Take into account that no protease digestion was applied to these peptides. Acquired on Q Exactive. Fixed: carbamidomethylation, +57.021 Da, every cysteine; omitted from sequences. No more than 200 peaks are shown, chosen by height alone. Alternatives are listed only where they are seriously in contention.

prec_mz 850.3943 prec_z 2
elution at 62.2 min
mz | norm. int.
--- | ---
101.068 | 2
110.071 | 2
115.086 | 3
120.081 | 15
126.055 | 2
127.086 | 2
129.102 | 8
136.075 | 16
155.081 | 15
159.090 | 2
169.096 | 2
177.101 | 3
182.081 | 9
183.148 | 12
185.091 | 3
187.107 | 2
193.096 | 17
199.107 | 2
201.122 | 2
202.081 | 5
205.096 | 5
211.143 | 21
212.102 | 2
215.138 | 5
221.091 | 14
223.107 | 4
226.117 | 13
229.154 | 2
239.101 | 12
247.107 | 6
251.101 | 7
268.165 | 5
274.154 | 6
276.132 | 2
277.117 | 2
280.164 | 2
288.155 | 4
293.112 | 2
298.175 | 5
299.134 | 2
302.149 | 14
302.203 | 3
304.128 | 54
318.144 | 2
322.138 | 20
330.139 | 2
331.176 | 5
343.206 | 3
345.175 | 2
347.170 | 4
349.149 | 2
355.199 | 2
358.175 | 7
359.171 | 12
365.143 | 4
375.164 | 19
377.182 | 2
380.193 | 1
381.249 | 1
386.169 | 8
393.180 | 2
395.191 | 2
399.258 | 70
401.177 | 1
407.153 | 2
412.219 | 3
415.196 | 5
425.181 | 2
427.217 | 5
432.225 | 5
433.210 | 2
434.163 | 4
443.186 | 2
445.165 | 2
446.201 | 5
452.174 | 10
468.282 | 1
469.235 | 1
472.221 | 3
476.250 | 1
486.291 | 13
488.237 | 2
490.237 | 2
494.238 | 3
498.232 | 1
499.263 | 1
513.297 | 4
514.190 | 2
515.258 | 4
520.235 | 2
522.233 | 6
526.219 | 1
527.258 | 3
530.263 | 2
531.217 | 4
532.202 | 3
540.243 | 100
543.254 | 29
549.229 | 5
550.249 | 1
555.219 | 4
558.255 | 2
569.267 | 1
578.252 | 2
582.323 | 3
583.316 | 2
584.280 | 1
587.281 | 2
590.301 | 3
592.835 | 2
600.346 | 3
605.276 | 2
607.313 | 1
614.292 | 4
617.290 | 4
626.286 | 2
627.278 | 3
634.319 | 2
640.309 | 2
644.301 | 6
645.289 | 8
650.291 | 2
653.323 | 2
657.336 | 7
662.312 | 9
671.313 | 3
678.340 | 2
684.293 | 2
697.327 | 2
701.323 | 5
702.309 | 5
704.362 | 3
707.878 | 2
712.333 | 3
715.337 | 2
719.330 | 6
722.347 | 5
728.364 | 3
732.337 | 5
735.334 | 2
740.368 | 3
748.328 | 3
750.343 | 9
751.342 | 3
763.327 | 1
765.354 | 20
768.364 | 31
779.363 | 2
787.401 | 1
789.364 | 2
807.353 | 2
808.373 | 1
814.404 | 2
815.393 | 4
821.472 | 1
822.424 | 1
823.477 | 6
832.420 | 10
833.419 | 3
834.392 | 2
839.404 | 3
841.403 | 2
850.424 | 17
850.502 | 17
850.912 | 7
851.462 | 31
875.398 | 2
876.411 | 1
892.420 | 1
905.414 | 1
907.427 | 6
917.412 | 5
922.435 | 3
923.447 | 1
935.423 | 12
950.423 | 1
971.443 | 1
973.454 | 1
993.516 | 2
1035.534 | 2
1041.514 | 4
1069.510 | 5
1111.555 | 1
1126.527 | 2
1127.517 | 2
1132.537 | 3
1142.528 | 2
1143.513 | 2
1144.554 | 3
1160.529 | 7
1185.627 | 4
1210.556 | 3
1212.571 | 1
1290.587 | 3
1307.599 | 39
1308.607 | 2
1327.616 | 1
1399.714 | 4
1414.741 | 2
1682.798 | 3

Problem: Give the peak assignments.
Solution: 120.081 [imm F]; 127.086 [int PG-CO]; 136.075 [imm Y]; 155.081 [int PG]; 169.096 [int AP]; 177.101 [int GF-CO]; 182.081 [y1]; 193.096 [a2]; 205.096 [int GF]; 221.091 [b2]; 226.117 [int QP]; 239.101 [y2]; 302.149 [int PGF]; 304.128 [b3-H2O]; 318.144 [int PYG]; 322.138 [b3]; 349.149 [int YGQ]; 358.175 [int PPY]; 359.171 [int PGFG]; 375.164 [b4-H2O]; 380.193 [int PQPG]; 386.169 [y3]; 415.196 [int PPYG]; 425.181 [y4-H2O]; 433.210 [int YTAP]; 443.186 [y4]; 446.201 [int PYGQ]; 472.221 [b5-H2O]; 527.258 [int PQPGF]; 540.243 [y5]; 543.254 [int PPYGQ]; 569.267 [b6-H2O]; 584.280 [int PQPGFG]; 587.281 [b6]; 640.309 [int PPYGQP]; 671.313 [int PYGQPQ]; 722.347 [a7]; 732.337 [b7-H2O]; 748.328 [y7-NH3]; 750.343 [b7]; 751.342 [b7 isotope]; 765.354 [y7]; 907.427 [a9]; 917.412 [b9-H2O]; 935.423 [b9]; 1132.537 [a11]; 1142.528 [b11-H2O]; 1143.513 [b11-NH3]; 1160.529 [b11]; 1210.556 [y11]; 1307.599 [y12]; 1308.607 [y12 isotope]

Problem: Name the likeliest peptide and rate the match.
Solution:
1. GYTAPPYGQPQPGFGY [0.99]

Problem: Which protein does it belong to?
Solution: Clathrin heavy chain 1 (Cltc, Q68FD5), residues 1658 to 1673 (not unique: other genes encoding it, 1).

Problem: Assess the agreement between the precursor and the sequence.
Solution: Theoretical m/z 850.3912; mass error +3.7 ppm.